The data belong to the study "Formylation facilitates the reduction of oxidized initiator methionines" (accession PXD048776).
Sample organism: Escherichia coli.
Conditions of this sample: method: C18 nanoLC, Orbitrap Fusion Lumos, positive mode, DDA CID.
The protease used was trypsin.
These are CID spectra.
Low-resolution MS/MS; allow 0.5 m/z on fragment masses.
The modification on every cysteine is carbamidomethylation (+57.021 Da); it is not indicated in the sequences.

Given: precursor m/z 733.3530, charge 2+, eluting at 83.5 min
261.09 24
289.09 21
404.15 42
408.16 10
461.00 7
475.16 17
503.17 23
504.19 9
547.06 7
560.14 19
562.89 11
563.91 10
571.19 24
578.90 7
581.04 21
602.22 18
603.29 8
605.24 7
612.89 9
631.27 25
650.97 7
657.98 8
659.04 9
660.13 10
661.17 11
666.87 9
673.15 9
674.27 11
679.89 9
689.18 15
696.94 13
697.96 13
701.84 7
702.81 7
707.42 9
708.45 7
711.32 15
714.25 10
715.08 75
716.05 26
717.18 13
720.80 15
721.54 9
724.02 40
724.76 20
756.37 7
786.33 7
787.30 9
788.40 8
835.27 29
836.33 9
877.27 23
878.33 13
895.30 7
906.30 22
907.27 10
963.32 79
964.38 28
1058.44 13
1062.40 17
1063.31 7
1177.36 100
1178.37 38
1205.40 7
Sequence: [Delta:H(2)C(2)]-YVDVGATYYFNK (confidence 85%)
Modified residues: an acetaldehyde adduct on the N-terminus; Calculated mass: 1464.6925 Da; Share of listed intensity explained: 59%; Order not fixed by the main ion series: Y1-V2, T7-Y8, N11-K12
Peak labels: 261.09: y2 or a2 | 289.09: b2 | 404.15: b3 | 408.16: y3 | 475.16: a4 | 503.17: b4 | 504.19: b4 isotope | 560.14: b5 | 571.19: y4 | 631.27: b6 | 714.25: b7-18 | 724.02: parent-18^2 | 835.27: y6 | 836.33: y6 isotope | 877.27: b8-18 | 878.33: b8-18 isotope | 895.30: b8 | 906.30: y7 | 907.27: y7 isotope | 963.32: y8 | 964.38: y8 isotope | 1058.44: b9 | 1062.40: y9 | 1063.31: y9 isotope | 1177.36: y10 | 1178.37: y10 isotope | 1205.40: b10